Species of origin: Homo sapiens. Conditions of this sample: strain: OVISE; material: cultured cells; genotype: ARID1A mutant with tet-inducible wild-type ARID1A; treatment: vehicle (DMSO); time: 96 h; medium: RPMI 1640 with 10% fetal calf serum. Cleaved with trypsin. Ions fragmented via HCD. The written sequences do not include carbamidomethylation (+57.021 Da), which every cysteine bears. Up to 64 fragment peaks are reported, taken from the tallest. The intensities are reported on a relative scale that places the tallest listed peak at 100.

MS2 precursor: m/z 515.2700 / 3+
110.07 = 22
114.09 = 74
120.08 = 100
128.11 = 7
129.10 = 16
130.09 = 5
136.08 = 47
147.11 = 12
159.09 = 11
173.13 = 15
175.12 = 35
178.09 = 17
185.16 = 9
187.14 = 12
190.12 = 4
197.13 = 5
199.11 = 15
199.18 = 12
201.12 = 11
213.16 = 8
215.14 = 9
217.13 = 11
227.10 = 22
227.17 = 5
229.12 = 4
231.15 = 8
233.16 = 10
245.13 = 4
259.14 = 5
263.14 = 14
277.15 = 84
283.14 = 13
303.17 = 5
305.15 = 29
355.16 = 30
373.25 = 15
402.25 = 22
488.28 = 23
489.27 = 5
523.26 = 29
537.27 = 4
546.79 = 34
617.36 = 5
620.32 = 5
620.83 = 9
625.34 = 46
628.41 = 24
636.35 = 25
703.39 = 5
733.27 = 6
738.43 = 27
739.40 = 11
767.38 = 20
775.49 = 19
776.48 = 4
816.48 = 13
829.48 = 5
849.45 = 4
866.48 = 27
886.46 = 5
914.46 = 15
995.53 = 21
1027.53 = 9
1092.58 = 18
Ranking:
1) (+42.01)-VYFPEQIHDVVR, probability 0.99
Modified residues: acetylation on the N-terminus
Mass error: +3.3 ppm
Share of listed intensity explained: 60%
Source protein: Neutral cholesterol ester hydrolase 1 (NCEH1, Q6PIU2)
Protein positions: 153-164
Organism: Homo sapiens
Neutral mass: 1542.788 Da
Residues whose order the peaks leave open: V1-Y2
Marked peaks: 175.12 y1; 373.25 y3; 488.28 y4; 625.34 y5; 738.43 y6; 866.48 y7; 995.53 y8; 1092.58 y9; 546.79 y9 2+; 620.32 y10 2+; 305.15 b2; 849.45 y7-NH3; 114.09 a1; 277.15 a2; 199.11 int(PE-CO); 217.13 int(FP-CO); 227.10 int(PE); 245.13 int(FP); 355.16 int(PEQ); 110.07 imm(H); 120.08 imm(F); 136.08 imm(Y)